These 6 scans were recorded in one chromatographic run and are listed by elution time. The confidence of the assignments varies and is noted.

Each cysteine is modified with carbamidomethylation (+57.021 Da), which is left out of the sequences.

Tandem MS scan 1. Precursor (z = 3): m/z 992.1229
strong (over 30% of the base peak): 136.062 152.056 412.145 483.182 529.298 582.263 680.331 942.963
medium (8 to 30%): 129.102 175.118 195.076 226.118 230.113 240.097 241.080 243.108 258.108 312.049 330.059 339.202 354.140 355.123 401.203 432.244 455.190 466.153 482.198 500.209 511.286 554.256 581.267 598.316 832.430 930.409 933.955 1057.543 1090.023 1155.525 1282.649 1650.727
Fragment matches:
432.244 → y4
529.298 → y5 +P
930.409 → y8 +PHS[Phospho]
1155.525 → y10 +PQ
258.108 → b2 +QE
500.209 → b5 +NGA
129.102 → y1-H2O
511.286 → y5-H2O
598.316 → y6-H3PO4
832.430 → y8-H3PO4
1057.543 → y10-H3PO4
1282.649 → y13-H3PO4
1090.023 → y22-H3PO4^2+
240.097 → b2-H2O
241.080 → b2-NH3
354.140 → b3-H2O
355.123 → b3-NH3
412.145 → b4-NH3
482.198 → b5-H2O
483.182 → b5-NH3
581.267 → b6-H2O
680.331 → b7-H2O
230.113 → a2
226.118 → internal PQ
243.108 → internal NGA
339.202 → internal PLQ
Sequence: QENGAVVPLQAGDGEEGPAPQPHS[Phospho]PPSTK [probable]
Chemical formula: C123H193N36O48P | Monoisotopic mass: 2973.3506 Da | Share of listed intensity explained: 72% | Bonds covered: 6 of 28 | Protein: Proline-rich transmembrane protein 2 (Prrt2, E9PUL5)

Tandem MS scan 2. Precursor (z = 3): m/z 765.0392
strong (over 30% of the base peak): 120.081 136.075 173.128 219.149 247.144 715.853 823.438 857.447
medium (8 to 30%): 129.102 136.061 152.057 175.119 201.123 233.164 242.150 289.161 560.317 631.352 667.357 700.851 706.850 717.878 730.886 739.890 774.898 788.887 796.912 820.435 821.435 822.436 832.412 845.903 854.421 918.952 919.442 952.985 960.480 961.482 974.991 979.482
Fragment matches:
175.119 → y1 +R
560.317 → y5
631.352 → y6 +A
857.447 → y8 +PE
788.887 → y14^2+
845.903 → y15^2+ +N
247.144 → b2 +VF
739.890 → y14-H3PO4^2+
796.912 → y15-H3PO4^2+
854.421 → y16-H3PO4^2+
974.991 → y18-H3PO4^2+
219.149 → a2
242.150 → internal LQ
120.081 → imm(F)
Sequence: VFLQDNPTRPTS[Phospho]PEAGNTLR [favoured]; VFLQDNPTRPT[Phospho]SPEAGNTLR [outside chance]
Protein: Anaphase-promoting complex subunit 2 (Anapc2, Q8BZQ7)

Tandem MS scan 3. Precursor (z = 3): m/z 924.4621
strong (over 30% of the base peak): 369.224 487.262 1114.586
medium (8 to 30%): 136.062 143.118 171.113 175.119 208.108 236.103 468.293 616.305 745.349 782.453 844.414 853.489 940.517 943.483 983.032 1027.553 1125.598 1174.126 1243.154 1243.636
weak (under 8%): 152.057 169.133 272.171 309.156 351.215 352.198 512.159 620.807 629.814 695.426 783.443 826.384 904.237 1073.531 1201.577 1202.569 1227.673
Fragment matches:
175.119 → y1 +R
272.171 → y2 +P
369.224 → y3 +P
468.293 → y4 +V
695.426 → y6 +NI
782.453 → y7 +S
853.489 → y8 +A
940.517 → y9 +S
1027.553 → y10 +S
1114.586 → y11 +S
1227.673 → y12 +I
983.032 → y20^2+
1125.598 → y23^2+ +PTS
1174.126 → y24^2+ +P
171.113 → b2 +AV
351.215 → y3-H2O
352.198 → y3-NH3
143.118 → a2
Sequence: AVSS[Phospho]PPTSPRPGSAATISSSASNIVPPR [favoured]; AVS[Phospho]SPPTSPRPGSAATISSSASNIVPPR [outside chance]
Protein: Signal recognition particle subunit SRP72 (Srp72, F8VQC1)

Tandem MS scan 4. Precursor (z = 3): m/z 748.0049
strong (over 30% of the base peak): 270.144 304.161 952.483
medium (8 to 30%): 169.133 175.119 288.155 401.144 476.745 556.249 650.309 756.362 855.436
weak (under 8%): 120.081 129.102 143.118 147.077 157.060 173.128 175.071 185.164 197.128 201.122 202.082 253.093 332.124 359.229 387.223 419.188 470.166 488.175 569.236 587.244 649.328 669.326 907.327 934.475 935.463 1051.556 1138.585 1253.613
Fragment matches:
175.119 → y1 +R
304.161 → y2 +E
419.188 → y3 +D
556.249 → y4 +H
669.326 → y5 +L
756.362 → y6 +S
855.436 → y7 +V
952.483 → y8 +P
476.745 → y8^2+
1051.556 → y9 +V
1138.585 → y10 +S
1253.613 → y11 +D
175.071 → b2 +SS
288.155 → b3 +I
387.223 → b4 +V
934.475 → y8-H2O
935.463 → y8-NH3
157.060 → b2-H2O
270.144 → b3-H2O
147.077 → a2
359.229 → a4
169.133 → internal VP-CO
173.128 → internal SI-CO
197.128 → internal VP
201.122 → internal SI
202.082 → internal SN
253.093 → internal HD
649.328 → internal PVSLHD
120.081 → imm(F)
Sequence: SSIVSNS[Phospho]SFDSVPVSLHDER [uncertain]; SSIVSNSS[Phospho]FDSVPVSLHDER [outside chance]; SSIVS[Phospho]NSSFDSVPVSLHDER [outside chance]
Protein: Rap guanine nucleotide exchange factor 2 (Rapgef2, Q8CHG7)

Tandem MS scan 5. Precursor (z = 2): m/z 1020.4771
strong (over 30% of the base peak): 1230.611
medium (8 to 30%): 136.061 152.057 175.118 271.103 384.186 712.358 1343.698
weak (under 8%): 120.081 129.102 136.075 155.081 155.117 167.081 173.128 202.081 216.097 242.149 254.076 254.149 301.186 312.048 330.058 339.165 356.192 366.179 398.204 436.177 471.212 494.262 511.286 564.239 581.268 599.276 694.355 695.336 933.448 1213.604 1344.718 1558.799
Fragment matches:
175.118 → y1 +R
933.448 → y7
1230.611 → y10 +PSL
1343.698 → y11 +I
1558.799 → y13 +SQ
202.081 → b2 +SN
1213.604 → y10-NH3
271.103 → b3-H3PO4
384.186 → b4-H3PO4
471.212 → b5-H3PO4
599.276 → b6-H3PO4
712.358 → b7-H3PO4
216.097 → internal SQ
242.149 → internal QI
Sequence: SNS[Phospho]ISQIPSLEEMQQLR [favoured]; S[Phospho]NSISQIPSLEEMQQLR [outside chance]; SNSIS[Phospho]QIPSLEEMQQLR [outside chance]
Protein: TGF-beta-activated kinase 1 and MAP3K7-binding protein 2 (Tab2, Q99K90)

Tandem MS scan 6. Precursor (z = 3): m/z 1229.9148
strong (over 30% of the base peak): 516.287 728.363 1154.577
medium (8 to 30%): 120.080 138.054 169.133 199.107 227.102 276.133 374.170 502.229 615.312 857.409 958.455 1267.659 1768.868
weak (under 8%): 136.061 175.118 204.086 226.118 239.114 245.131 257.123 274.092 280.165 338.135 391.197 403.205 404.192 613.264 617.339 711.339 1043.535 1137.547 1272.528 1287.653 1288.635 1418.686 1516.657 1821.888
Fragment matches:
175.118 → y1 +R
403.205 → y3 +NN
516.287 → y4 +I
728.363 → y6 +PD
857.409 → y7 +E
958.455 → y8 +T
1154.577 → y10 +PV
1267.659 → y11 +L
1768.868 → y15
1272.528 → b11
1516.657 → b13 +LM
711.339 → y6-NH3
1137.547 → y10-NH3
280.165 → b3-H2O
617.339 → b6-H2O
1043.535 → b10-H3PO4
1287.653 → b12-H3PO4
1418.686 → b13-H3PO4
1821.888 → b16-H3PO4
199.107 → internal PE-CO
226.118 → internal PQ
227.102 → internal PE
239.114 → internal HT
245.131 → internal ML
257.123 → internal QQ
276.133 → internal FQ
374.170 → internal PEF
404.192 → internal FQQ
502.229 → internal QPEF
615.312 → internal PEFQL
120.080 → imm(F)
Sequence: SLPVHTS[Phospho]PQNMLMFQQPEFQLPVTEPDINNR [uncertain]; S[Phospho]LPVHTSPQNMLMFQQPEFQLPVTEPDINNR [outside chance]; SLPVHT[Phospho]SPQNMLMFQQPEFQLPVTEPDINNR [outside chance]

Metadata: The sample analysed here came from Mus musculus. The study tests whether the Src inhibitor peptide TAT-Cx43266-283 acts against lung cancer brain metastasis, using cancer stem cells from the murine LLC lung cancer line in vitro and as intracranial implants in immunocompetent mice. Phosphoproteomics of cells or brain tumour tissue was used to find signalling pathways changed by the peptide. Cleaved with trypsin. Run on Q Exactive.